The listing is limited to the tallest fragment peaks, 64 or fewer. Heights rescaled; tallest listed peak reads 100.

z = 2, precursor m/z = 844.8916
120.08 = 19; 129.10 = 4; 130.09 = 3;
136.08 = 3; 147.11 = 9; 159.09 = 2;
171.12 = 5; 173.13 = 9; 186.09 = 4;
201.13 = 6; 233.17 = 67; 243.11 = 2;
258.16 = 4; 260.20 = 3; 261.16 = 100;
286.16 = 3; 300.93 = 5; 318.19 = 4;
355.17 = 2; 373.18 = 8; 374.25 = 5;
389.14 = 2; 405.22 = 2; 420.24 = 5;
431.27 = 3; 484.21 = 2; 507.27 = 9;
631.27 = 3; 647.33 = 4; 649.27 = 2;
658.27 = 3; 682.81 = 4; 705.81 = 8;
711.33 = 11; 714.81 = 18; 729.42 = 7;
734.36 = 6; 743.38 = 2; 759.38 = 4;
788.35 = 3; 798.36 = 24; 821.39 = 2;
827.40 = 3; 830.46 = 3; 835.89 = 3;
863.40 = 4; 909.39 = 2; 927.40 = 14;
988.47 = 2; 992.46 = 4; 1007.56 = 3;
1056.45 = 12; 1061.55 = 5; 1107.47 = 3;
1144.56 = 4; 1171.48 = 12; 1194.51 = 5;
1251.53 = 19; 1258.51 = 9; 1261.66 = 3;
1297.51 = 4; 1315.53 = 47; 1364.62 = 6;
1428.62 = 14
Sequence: LFIGSDEESGM(+15.99)SC(+57.02)LK (high)
Precursor mass error: +15.0 ppm
Intensity explained: 83%
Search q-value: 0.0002
Precursor neutral mass: 1687.769 Da
Order not shown by the fragments: G10-M11
Matched peaks:
261.16  b2
233.17  a2
1315.53  y12
798.36  y7
120.08  immonium F
1251.53  b12-18
714.81  y13^2+
1428.62  y13
927.40  y8
1056.45  y9
1171.48  y10
711.33  y6
1258.51  y11
507.27  y4
147.11  y1
373.18  int. IGSD
705.81  y13-18^2+
734.36  y7-64
1364.62  y13-64
1194.51  y11-64
374.25  b3
171.12  int. IG
420.24  y3
318.19  int. FIG
129.10  y1-18
992.46  y9-64
863.40  y8-64
647.33  y6-64
1107.47  y10-64
260.20  y2
130.09  y1-17
835.89  precursor-18^2+
658.27  y12^2+
431.27  b4
788.35  y14^2+
405.22  int. FIGS
389.14  int. GSDE
909.39  y8-18

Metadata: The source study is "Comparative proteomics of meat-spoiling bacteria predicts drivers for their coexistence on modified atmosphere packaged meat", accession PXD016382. Experimental condition: material: bacterial cells; medium: meat simulation medium; time: exponential growth phase. The protein sample was treated with trypsin for digestion. Note that the data were acquired on Q Exactive HF-X with HCD fragmentation.